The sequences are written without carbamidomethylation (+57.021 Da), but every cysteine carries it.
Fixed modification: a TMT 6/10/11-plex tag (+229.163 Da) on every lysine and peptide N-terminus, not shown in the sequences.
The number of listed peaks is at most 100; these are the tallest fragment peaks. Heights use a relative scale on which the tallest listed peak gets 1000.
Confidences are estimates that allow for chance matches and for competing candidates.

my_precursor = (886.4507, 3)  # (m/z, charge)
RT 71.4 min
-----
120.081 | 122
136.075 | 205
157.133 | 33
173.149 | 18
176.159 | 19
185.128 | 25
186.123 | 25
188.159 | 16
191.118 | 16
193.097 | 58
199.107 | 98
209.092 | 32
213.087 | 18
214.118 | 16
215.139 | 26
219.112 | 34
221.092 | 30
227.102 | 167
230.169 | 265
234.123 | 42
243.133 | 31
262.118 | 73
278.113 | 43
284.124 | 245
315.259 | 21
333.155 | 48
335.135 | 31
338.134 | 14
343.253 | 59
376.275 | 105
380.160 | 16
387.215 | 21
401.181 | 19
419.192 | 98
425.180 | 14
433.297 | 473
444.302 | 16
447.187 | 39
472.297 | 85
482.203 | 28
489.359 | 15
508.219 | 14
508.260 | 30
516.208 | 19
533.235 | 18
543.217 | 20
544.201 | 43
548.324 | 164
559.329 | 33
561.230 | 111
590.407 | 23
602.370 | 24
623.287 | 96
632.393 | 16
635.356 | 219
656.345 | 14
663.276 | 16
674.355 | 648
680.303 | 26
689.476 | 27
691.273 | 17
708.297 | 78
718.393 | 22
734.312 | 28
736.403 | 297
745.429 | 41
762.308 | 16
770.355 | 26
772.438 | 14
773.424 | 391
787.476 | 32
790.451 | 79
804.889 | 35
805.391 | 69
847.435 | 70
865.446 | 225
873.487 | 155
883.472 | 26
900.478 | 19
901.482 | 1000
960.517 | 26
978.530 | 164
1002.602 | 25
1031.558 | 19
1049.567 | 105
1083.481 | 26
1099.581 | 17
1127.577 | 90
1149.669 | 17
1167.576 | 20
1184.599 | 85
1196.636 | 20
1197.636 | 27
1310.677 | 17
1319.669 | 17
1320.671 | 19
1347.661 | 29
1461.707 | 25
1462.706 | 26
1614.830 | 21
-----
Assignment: LESDVQPEGYNFALETSDGK
ID confidence: almost certain, 99%
Precursor error: +1.1 ppm
Share of listed intensity explained: 86%
Cleavages seen: 18 of 19
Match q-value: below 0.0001
Source protein: Cuticle protein DCP2 (Lcp65Ac, P92181)
Organism: Drosophila melanogaster
Stretches of unproven order: P7-E8
Fragment ions: imm F = 120.081 | imm Y = 136.075 | internal-AL-CO = 157.133 | internal-AL = 185.128 | internal-FA-CO = 191.118 | internal-GY-CO = 193.097 | internal-PE-CO = 199.107 | internal-PE-H2O = 209.092 | internal-LE-CO = 215.139 | internal-FA = 219.112 | internal-GY = 221.092 | internal-PE = 227.102 | whole tag = 230.169 | internal-NF-CO = 234.123 | internal-LE = 243.133 | internal-NF = 262.118 | internal-YN = 278.113 | internal-PEG = 284.124 | a1 = 315.259 | internal-NFA = 333.155 | internal-GYN = 335.135 | b1 = 343.253 | y1 = 376.275 | internal-YNF = 425.180 | y2 = 433.297 | a2 = 444.302 | internal-PEGY = 447.187 | b2 = 472.297 | internal-GYNF = 482.203 | y3 = 548.324 | b3 = 559.329 | internal-PEGYN = 561.230 | y4 = 635.356 | b4-H2O = 656.345 | b4 = 674.355 | internal-PEGYNF = 708.297 | y5-H2O = 718.393 | y5 = 736.403 | a5 = 745.429 | b5 = 773.424 | y6-H2O = 847.435 | y6 = 865.446 | a6 = 873.487 | b6-H2O = 883.472 | b6 = 901.482 | y7-H2O = 960.517 | y7 = 978.530 | y8-H2O = 1031.558 | y8 = 1049.567 | a8 = 1099.581 | b8 = 1127.577 | b9-NH3 = 1167.576 | b9 = 1184.599 | y9 = 1196.636 | y9 iso1 = 1197.636 | y10 = 1310.677 | a10 = 1319.669 | a10 iso1 = 1320.671 | b10 = 1347.661 | b11 = 1461.707 | b11 iso1 = 1462.706

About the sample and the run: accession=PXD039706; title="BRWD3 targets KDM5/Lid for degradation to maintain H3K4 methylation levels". The sample was obtained from Drosophila melanogaster. Conditions of this sample: material: embryos; time: 18-24 h after egg laying; extract: anti-HA immunoprecipitation; mixed conditions: BRWD3-HA IP and Oregon-R control IP, 3 replicates each. The protein sample was treated with trypsin for digestion. Instrument: Orbitrap Fusion; fragmentation: HCD.